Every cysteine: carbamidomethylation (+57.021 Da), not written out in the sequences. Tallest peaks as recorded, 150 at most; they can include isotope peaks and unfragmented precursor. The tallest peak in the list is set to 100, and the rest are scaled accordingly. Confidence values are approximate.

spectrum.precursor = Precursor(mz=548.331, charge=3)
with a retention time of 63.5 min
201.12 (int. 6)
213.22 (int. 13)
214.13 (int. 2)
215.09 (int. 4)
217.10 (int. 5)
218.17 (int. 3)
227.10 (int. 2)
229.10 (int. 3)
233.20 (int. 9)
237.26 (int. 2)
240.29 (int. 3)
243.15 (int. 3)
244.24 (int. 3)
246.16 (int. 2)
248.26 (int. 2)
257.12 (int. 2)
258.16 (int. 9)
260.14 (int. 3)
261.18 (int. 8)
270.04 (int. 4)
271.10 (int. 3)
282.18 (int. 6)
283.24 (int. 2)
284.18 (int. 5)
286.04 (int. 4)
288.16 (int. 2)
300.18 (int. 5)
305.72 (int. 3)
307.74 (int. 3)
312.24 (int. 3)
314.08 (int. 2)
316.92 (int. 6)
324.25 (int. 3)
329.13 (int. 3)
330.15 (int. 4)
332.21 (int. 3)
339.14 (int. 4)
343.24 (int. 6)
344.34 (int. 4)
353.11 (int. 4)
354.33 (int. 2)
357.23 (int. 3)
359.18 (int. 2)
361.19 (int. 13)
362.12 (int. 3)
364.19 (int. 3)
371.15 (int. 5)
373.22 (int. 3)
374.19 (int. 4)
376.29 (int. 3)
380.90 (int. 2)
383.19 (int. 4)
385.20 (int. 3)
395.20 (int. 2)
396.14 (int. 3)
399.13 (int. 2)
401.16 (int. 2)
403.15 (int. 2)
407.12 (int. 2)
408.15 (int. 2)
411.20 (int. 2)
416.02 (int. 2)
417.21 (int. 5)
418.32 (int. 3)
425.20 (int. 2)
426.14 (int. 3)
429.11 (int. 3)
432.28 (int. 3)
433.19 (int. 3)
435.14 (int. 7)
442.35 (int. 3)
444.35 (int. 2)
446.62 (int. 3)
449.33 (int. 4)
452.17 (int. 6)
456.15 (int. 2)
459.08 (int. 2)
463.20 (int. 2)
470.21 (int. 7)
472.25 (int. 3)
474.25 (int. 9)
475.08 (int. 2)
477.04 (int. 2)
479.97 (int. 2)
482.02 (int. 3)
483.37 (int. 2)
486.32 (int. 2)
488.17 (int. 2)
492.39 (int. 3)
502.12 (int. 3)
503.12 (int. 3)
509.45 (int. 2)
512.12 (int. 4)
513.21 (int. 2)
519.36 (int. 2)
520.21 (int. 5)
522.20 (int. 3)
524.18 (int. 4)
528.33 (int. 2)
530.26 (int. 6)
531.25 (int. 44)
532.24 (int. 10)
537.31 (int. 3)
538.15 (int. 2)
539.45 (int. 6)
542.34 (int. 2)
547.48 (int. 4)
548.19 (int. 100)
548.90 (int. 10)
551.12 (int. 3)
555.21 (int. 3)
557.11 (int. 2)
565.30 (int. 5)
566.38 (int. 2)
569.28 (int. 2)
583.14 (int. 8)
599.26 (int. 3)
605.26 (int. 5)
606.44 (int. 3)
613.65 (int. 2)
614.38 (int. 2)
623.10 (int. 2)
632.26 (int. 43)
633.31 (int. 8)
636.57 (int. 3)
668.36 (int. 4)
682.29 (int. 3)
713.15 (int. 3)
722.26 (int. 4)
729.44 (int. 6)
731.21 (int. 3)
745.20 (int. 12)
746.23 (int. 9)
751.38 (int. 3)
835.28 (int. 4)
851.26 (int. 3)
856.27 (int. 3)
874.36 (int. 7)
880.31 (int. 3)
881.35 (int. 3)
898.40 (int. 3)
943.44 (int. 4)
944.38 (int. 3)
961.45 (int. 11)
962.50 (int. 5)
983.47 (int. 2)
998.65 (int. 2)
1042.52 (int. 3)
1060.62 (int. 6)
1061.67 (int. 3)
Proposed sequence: VISIGIVSELTGLSVR
Posterior probability: 99%
Alternatives: none found
Elemental formula: C73H131N19O23; Calculated monoisotopic mass: 1641.9665 Da; Explained intensity: 31%; Backbone bonds with an ion: 11 of 15; Source protein: HTH-type transcriptional regulator TnrA (tnrA, Q45666); Protein's organism: Bacillus subtilis
Assignments: 213.22 b2, 282.18 b3-H2O, 300.18 b3, 361.19 y3, 362.12 y3 isotope, 452.17 b5-H2O, 470.21 b5, 474.25 y4, 475.08 y4 isotope, 531.25 y5, 532.24 y5 isotope, 565.30 b6-H2O, 566.38 b6-H2O isotope, 583.14 b6, 632.26 y6, 633.31 y6 isotope, 682.29 b7, 745.20 y7, 874.36 y8, 898.40 b9, 961.45 y9, 962.50 y9 isotope, 1060.62 y10, 1061.67 y10 isotope

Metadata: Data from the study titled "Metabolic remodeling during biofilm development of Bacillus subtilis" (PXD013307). Sampled organism(s): Bacillus subtilis subsp. subtilis NCIB 3610 = ATCC 6051 = DSM 10. Sample conditions: strain: NCIB 3610; material: pellicle biofilm cells; time: 28 h. Proteolysis was carried out with trypsin. Fragmentation mode: HCD. Expect fragment mass errors of up to 0.5 m/z.